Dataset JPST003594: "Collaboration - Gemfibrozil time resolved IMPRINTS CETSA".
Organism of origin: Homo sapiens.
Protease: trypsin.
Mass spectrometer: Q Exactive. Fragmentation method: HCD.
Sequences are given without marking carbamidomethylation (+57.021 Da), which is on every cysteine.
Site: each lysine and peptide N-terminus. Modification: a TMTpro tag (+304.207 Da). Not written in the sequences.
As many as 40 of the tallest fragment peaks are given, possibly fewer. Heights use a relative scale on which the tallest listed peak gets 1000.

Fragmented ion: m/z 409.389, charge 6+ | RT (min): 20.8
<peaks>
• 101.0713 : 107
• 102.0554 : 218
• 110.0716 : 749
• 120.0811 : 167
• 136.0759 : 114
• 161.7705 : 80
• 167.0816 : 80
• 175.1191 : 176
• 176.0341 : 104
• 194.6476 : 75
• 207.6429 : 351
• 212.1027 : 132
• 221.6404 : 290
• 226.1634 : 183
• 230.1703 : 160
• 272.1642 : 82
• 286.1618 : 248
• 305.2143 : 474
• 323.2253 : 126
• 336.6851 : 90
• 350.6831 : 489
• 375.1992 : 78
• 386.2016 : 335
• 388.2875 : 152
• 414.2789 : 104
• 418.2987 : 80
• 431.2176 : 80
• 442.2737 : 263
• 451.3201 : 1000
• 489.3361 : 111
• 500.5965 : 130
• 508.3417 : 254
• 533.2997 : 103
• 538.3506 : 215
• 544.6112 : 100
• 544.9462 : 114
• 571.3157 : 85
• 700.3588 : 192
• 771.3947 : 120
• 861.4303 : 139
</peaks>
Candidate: HEEAPGHRPTTNPNASK (90%)
Chemical formula: C92[13C]14H169N29[15N]4O33; Bonds covered: 7 of 16; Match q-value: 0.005; Source protein: Cysteine and glycine-rich protein 1 (CSRP1, P21291); Protein's organism: Homo sapiens; Precursor neutral mass: 2450.290 Da
Annotated peaks: y1 at 451.3201 | y1^2 at 226.1634 | y2 at 538.3506 | b1 at 442.2737 | b1^2 at 221.6404 | b2 at 571.3157 | b2^2 at 286.1618 | b3 at 700.3588 | b3^2 at 350.6831 | b4 at 771.3947 | b4^2 at 386.2016 | b12^3 at 544.6112 | a1 at 414.2789 | int. NP at 212.1027 | imm E at 102.0554 | imm H at 110.0716 | intact tag at 305.2143 | b12^3 M+1 at 544.9462